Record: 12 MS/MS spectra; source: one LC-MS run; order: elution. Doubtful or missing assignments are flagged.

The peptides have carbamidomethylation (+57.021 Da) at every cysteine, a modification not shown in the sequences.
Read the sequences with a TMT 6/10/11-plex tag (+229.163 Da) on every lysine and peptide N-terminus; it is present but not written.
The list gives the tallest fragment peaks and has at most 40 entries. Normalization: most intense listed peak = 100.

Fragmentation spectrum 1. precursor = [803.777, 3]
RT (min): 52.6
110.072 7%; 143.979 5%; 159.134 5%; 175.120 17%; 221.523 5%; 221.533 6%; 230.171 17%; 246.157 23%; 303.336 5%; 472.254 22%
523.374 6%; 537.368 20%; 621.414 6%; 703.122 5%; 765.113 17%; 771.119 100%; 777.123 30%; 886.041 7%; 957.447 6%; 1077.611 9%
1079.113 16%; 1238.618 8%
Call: KKEPAISSQNS[Phospho]PEAR
ID confidence: 90%
Alternatives: none
PTMs: phosphorylation on S11; Molecular formula: C92[13C]12H177N25[15N]3O34P; Source protein: Transcription elongation factor A protein 1 (Tcea1, P10711)
Explained peaks: 175.120 is y1 +R; 246.157 is y2 +A; 472.254 is y4 +PE; 537.368 is b3++ +KKE; 621.414 is b5++ +PA; 886.041 is b10++; 957.447 is y9-H3PO4; 1238.618 is y12-H3PO4; 771.119 is p-H3PO4+++; 230.171 is cleaved tag

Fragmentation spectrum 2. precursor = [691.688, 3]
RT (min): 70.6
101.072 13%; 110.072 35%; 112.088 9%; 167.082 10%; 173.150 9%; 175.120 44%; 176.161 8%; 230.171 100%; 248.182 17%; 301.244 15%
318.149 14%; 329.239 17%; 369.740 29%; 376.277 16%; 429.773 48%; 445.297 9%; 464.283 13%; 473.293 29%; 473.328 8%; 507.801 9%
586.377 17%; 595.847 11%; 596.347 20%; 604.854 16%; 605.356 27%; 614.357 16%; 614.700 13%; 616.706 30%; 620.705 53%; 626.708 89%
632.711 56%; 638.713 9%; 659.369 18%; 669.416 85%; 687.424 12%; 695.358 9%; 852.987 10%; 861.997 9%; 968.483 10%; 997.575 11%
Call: VGSLT[Phospho]PPSS[Phospho]PKTQR
ID confidence: 85%
Alternatives: VGSLTPPS[Phospho]S[Phospho]PKTQR (confidence 10%)
The site of the modification is ambiguous.
PTMs: phosphorylation on T5 and phosphorylation on S9; Molecular formula: C78[13C]8H149N21[15N]2O31P2; Source protein: AP2-associated protein kinase 1 (Aak1, Q3UHJ0)
Explained peaks (top candidate): 175.120 is y1 +R; 429.773 is y5++; 329.239 is b1 +V; 473.293 is b3 +GS; 586.377 is b4 +L; 464.283 is y6-H3PO4++; 507.801 is y7-H3PO4++; 604.854 is y9-H3PO4++; 695.358 is y10-H3PO4++; 669.416 is b5-H3PO4; 301.244 is a1; 445.297 is a3; 101.072 is immonium Q; 112.088 is immonium R-NH3; 230.171 is cleaved tag

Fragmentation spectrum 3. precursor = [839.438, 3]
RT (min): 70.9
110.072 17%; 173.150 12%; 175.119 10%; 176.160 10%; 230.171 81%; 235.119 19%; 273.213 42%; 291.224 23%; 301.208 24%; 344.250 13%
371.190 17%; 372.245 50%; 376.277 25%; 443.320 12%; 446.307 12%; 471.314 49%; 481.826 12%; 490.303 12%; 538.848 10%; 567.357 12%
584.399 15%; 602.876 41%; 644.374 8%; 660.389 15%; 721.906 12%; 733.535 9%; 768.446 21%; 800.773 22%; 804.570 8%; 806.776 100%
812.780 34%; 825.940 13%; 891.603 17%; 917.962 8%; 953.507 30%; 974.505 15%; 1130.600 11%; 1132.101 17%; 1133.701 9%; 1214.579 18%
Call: AAVLS[Phospho]DSEDDAGNASAKK
ID confidence: 95%
Alternatives: none
PTMs: phosphorylation on S5; Molecular formula: C94[13C]12H178N24[15N]3O40P; Source protein: Protein IWS1 homolog (Iws1, Q8C1D8)
Explained peaks: 376.277 is y1 +K; 733.535 is y2 +K; 804.570 is y3 +A; 891.603 is y4 +S; 446.307 is y4++; 481.826 is y5++ +A; 538.848 is y6++ +N; 1133.701 is y7 +G; 567.357 is y7++; 602.876 is y8++ +A; 660.389 is y9++ +D; 825.940 is y12++ +SED; 301.208 is b1 +A; 372.245 is b2 +A; 471.314 is b3 +V; 584.399 is b4 +L; 917.962 is y14-H3PO4++; 974.505 is y15-H3PO4++; 768.446 is b6-H3PO4; 1214.579 is b10-H3PO4; 273.213 is a1; 344.250 is a2; 443.320 is a3; 806.776 is p-H3PO4+++; 230.171 is cleaved tag

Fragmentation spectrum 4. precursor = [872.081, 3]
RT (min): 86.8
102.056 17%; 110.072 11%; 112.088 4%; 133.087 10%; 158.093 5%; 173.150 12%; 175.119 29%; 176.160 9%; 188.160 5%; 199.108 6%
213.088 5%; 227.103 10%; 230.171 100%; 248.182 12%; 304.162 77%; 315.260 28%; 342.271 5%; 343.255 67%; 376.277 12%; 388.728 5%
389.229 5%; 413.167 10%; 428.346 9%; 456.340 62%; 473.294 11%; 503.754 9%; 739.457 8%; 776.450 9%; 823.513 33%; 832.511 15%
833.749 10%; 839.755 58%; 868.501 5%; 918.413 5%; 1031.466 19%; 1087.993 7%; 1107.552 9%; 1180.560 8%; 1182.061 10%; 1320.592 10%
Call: LLPEGEETVES[Phospho]DDDKDER
ID confidence: 55%
Alternatives: LLPEGEET[Phospho]VESDDDKDER (confidence 35%)
The site of the modification is ambiguous.
Source protein: UPF0690 protein C1orf52 homolog (Q9CWU4)
Explained peaks (top candidate): 175.119 is y1 +R; 304.162 is y2 +E; 776.450 is y4 +KD; 388.728 is y4++; 503.754 is y6++ +DD; 343.255 is b1 +L; 456.340 is b2 +L; 739.457 is b5 +PEG; 868.501 is b6 +E; 158.093 is y1-NH3; 315.260 is a1; 428.346 is a2; 199.108 is PE-CO internal; 227.103 is PE internal; 413.167 is PEGE internal; 473.294 is DK internal; 102.056 is immonium E; 112.088 is immonium R-NH3; 230.171 is cleaved tag; 389.229 is y4++ isotope

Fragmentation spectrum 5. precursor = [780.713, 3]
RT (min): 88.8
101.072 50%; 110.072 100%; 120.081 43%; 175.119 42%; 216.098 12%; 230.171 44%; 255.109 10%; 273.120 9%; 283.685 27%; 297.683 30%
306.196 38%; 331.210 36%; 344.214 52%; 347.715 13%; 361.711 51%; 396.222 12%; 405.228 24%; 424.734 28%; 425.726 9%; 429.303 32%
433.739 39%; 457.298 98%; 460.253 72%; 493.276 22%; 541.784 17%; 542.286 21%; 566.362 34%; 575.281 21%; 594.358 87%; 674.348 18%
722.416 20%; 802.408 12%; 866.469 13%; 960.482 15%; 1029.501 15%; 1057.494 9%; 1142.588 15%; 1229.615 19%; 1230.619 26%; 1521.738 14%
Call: NLHQSGFSLS[Phospho]GTQVDEGVR
ID confidence: 85%
Alternatives: NLHQSGFS[Phospho]LSGTQVDEGVR (confidence 10%); NLHQSGFSLSGT[Phospho]QVDEGVR (confidence 5%)
The site of the modification is ambiguous.
PTMs: phosphorylation on S10; Molecular formula: C93[13C]4H156N28[15N]O36P; Source protein: Dihydropyrimidinase-related protein 3 (Dpysl3, Q62188)
Explained peaks (top candidate): 175.119 is y1 +R; 331.210 is y3 +GV; 460.253 is y4 +E; 575.281 is y5 +D; 674.348 is y6 +V; 802.408 is y7 +Q; 960.482 is y9 +GT; 344.214 is b1 +N; 457.298 is b2 +L; 594.358 is b3 +H; 297.683 is b3++; 722.416 is b4 +Q; 361.711 is b4++; 405.228 is b5++ +S; 866.469 is b6 +G; 433.739 is b6++; 1029.501 is y10-H3PO4; 1142.588 is y11-H3PO4; 1229.615 is y12-H3PO4; 396.222 is b5-H2O++; 424.734 is b6-H2O++; 541.784 is b8-H2O++; 429.303 is a2; 566.362 is a3; 216.098 is QS internal; 255.109 is QSG-H2O internal; 273.120 is QSG internal; 101.072 is immonium Q; 110.072 is immonium H; 120.081 is immonium F; 230.171 is cleaved tag; 542.286 is b8-H2O++ isotope; 1230.619 is y12-H3PO4 isotope

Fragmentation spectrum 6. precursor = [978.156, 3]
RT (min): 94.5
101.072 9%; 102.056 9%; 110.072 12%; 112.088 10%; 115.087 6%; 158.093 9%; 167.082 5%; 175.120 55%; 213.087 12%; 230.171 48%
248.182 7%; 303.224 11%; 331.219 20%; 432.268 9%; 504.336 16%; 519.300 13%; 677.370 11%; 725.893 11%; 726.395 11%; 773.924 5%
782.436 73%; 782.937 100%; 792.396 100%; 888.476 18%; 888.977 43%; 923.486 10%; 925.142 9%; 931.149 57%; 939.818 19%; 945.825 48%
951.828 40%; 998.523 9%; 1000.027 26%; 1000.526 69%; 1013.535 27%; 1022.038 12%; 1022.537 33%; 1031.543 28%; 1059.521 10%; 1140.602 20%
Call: TTSSADPTS[Phospho]PDLGPRGPELAGLQAER
ID confidence: 75%
Alternatives: TTSSADPT[Phospho]SPDLGPRGPELAGLQAER (confidence 15%)
The site of the modification is ambiguous.
Source protein: Epidermal growth factor receptor kinase substrate 8-like protein 1 (Eps8l1, Q8R5F8)
Explained peaks (top candidate): 175.120 is y1 +R; 1140.602 is y11; 725.893 is y14++ +GPR; 782.436 is y15++ +L; 888.476 is y17++ +PD; 331.219 is b1 +T; 432.268 is b2 +T; 519.300 is b3 +S; 677.370 is b5 +SA; 792.396 is b6 +D; 158.093 is y1-NH3; 726.395 is y7-H2O; 773.924 is y15-NH3++; 1022.038 is y20-H3PO4++; 1059.521 is b9-H3PO4; 303.224 is a1; 101.072 is immonium Q; 102.056 is immonium E; 112.088 is immonium R-NH3; 230.171 is cleaved tag; 782.937 is y15++ isotope

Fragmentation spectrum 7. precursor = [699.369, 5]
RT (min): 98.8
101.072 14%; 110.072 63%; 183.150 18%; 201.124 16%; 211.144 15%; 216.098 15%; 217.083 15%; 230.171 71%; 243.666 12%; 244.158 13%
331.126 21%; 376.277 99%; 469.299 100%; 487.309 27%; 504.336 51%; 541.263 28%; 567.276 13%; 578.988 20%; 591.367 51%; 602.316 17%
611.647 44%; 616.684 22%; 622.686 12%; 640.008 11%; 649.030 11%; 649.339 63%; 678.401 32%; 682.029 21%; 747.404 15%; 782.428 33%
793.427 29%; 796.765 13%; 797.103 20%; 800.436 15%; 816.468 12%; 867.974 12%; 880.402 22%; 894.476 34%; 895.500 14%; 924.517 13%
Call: VGT[Phospho]PTDIHSEKELPITNDITDSSQK
ID confidence: 90%
Alternatives: none
PTMs: phosphorylation on T3; Molecular formula: C139[13C]12H250N34[15N]3O54P; Source protein: Ankyrin-2 (Ank2, Q8C8R3)
Explained peaks: 376.277 is y1 +K; 504.336 is y2 +Q; 591.367 is y3 +S; 678.401 is y4 +S; 793.427 is y5 +D; 894.476 is y6 +T; 567.276 is b3 +VGT[Phospho]; 880.402 is b6 +PTD; 611.647 is b12+++; 649.339 is b13+++ +L; 487.309 is y2-NH3; 244.158 is y2-NH3++; 469.299 is b3-H3PO4; 782.428 is b6-H3PO4; 867.974 is b12-H3PO4++; 924.517 is b13-H3PO4++; 183.150 is LP-CO internal; 211.144 is LP internal; 216.098 is TN internal; 217.083 is TD internal; 331.126 is TND internal; 541.263 is PITND internal; 101.072 is immonium Q; 110.072 is immonium H; 230.171 is cleaved tag

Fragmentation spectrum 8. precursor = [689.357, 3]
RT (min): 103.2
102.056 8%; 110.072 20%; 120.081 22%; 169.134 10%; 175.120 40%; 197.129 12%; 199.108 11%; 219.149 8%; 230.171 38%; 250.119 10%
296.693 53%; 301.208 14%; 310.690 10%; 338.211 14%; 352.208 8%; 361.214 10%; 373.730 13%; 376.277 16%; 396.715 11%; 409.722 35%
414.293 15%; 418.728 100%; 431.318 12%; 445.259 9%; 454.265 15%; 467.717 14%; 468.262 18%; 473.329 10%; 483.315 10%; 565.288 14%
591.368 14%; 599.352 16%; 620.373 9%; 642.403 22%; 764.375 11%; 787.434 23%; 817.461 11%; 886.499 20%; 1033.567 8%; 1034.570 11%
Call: AIS[Phospho]HTDVFVSTPVLDR
ID confidence: 95%
Alternatives: none
PTMs: phosphorylation on S3; Molecular formula: C86[13C]4H146N22[15N]O30P; Source protein: Protein shisa-6 (Shisa6, Q3UH99)
Explained peaks: 175.120 is y1 +R; 599.352 is y5; 787.434 is y7 +ST; 886.499 is y8 +V; 1033.567 is y9 +F; 301.208 is b1 +A; 414.293 is b2 +I; 467.717 is b6++; 483.315 is b3-H3PO4; 620.373 is b4-H3PO4; 310.690 is b4-H3PO4++; 361.214 is b5-H3PO4++; 418.728 is b6-H3PO4++; 468.262 is b7-H3PO4++; 169.134 is PV-CO internal; 197.129 is PV internal; 199.108 is TP internal; 110.072 is immonium H; 120.081 is immonium F; 230.171 is cleaved tag

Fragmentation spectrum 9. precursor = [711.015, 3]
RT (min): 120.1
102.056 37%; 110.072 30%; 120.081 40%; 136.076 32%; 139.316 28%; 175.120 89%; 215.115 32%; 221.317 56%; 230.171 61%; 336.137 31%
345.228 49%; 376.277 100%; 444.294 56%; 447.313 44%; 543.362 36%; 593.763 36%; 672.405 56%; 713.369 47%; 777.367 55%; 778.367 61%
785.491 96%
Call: AM[Oxidation]EAEAT[Phospho]STELEVVLGR
ID confidence: 55%
Alternatives: AM[Oxidation]EAEATS[Phospho]TELEVVLGR (confidence 25%); AM[Oxidation]EAEATST[Phospho]ELEVVLGR (confidence 10%)
The site of the modification is ambiguous.
Source protein: Leucine-rich repeat and fibronectin type III domain-containing protein 1 (Lrfn1, Q2WF71)
Explained peaks (top candidate): 175.120 is y1 +R; 345.228 is y3 +LG; 444.294 is y4 +V; 543.362 is y5 +V; 672.405 is y6 +E; 785.491 is y7 +L; 777.367 is b5; 215.115 is y2-NH3; 713.369 is b5-CH4SO; 102.056 is immonium E; 230.171 is cleaved tag

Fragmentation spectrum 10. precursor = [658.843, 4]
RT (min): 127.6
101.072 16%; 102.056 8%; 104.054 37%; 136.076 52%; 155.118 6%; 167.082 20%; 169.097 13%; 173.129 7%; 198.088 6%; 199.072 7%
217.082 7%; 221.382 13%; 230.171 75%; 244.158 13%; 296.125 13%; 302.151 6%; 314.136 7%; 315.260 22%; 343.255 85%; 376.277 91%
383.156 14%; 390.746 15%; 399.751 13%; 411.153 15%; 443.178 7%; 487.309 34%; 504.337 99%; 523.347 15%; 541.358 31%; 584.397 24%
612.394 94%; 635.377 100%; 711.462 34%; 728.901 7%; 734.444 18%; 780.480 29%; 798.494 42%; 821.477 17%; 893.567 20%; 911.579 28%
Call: LPTAVSLYS[Phospho]PTDEQSVMQK
ID confidence: 85%
Alternatives: LPTAVSLYSPT[Phospho]DEQSVMQK (confidence 10%)
The site of the modification is ambiguous.
PTMs: phosphorylation on S9; Molecular formula: C107[13C]8H189N24[15N]2O39PS; Source protein: Protein piccolo (Pclo, Q9QYX7)
Explained peaks (top candidate): 376.277 is y1 +K; 504.337 is y2 +Q; 635.377 is y3 +M; 734.444 is y4 +V; 821.477 is y5 +S; 343.255 is b1 +L; 541.358 is b3 +PT; 612.394 is b4 +A; 711.462 is b5 +V; 798.494 is b6 +S; 911.579 is b7 +L; 487.309 is y2-NH3; 244.158 is y2-NH3++; 523.347 is b3-H2O; 780.480 is b6-H2O; 893.567 is b7-H2O; 315.260 is a1; 584.397 is a4; 199.072 is TD-H2O internal; 217.082 is TD internal; 296.125 is PTD-H2O internal; 314.136 is PTD internal; 443.178 is PTDE internal; 101.072 is immonium Q; 102.056 is immonium E; 104.054 is immonium M; 136.076 is immonium Y; 230.171 is cleaved tag

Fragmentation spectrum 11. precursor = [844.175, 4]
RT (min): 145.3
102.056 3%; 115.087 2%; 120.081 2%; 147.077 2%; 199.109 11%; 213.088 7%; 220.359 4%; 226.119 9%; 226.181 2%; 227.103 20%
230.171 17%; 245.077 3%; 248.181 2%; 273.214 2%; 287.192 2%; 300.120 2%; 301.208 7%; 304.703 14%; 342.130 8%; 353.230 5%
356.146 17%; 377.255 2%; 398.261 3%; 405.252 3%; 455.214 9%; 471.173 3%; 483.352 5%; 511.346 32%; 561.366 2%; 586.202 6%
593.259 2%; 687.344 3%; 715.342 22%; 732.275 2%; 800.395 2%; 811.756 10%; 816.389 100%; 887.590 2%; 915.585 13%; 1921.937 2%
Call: APLPPPLPEEVIPQPDSS[Phospho]LEILPEDEDGA
ID confidence: 30%
Alternatives: APLPPPLPEEVIPQPDS[Phospho]SLEILPEDEDGA (confidence 30%); something unlisted (confidence 40%)
The site of the modification is ambiguous.
Explained peaks (top candidate): 147.077 is y2 +GA; 732.275 is y7; 301.208 is b1 +A; 398.261 is b2 +P; 511.346 is b3 +L; 915.585 is b7; 273.214 is a1; 483.352 is a3; 887.590 is a7; 102.056 is immonium E; 230.171 is cleaved tag

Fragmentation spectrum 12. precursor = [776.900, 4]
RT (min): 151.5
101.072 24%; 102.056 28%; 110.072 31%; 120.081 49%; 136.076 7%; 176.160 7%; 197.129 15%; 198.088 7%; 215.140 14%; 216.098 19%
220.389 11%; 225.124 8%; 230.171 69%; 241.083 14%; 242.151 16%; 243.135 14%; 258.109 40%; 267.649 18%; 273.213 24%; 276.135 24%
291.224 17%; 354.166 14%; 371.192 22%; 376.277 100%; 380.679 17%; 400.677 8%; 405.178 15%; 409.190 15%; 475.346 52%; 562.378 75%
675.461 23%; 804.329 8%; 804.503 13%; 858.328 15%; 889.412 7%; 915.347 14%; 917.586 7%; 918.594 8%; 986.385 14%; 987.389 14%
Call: AM[Oxidation]S[Phospho]QDGASQFQEVILQELELSVK
ID confidence: 90%
Alternatives: none
PTMs: oxidation on M2 and phosphorylation on S3; Molecular formula: C126[13C]8H221N30[15N]2O47PS; Source protein: UTP--glucose-1-phosphate uridylyltransferase (Ugp2, Q91ZJ5)
Explained peaks: 376.277 is y1 +K; 475.346 is y2 +V; 562.378 is y3 +S; 675.461 is y4 +L; 804.503 is y5 +E; 917.586 is y6 +L; 858.328 is b5; 915.347 is b6 +G; 986.385 is b7 +A; 273.213 is a1; 198.088 is SQ-H2O internal; 215.140 is EL-CO internal; 216.098 is SQ internal; 225.124 is EL-H2O internal; 242.151 is LQ internal; 243.135 is EL internal; 258.109 is QE internal; 276.135 is QF internal; 371.192 is LQE internal; 405.178 is FQE internal; 101.072 is immonium Q; 102.056 is immonium E; 120.081 is immonium F; 230.171 is cleaved tag; 918.594 is y6 isotope; 987.389 is b7 isotope

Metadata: Organism: Mus musculus. The sample: method: TMT labelled, phosphopeptide enrichment, LC-MS/MS. The proteins were cleaved with trypsin. Dissociation method: HCD.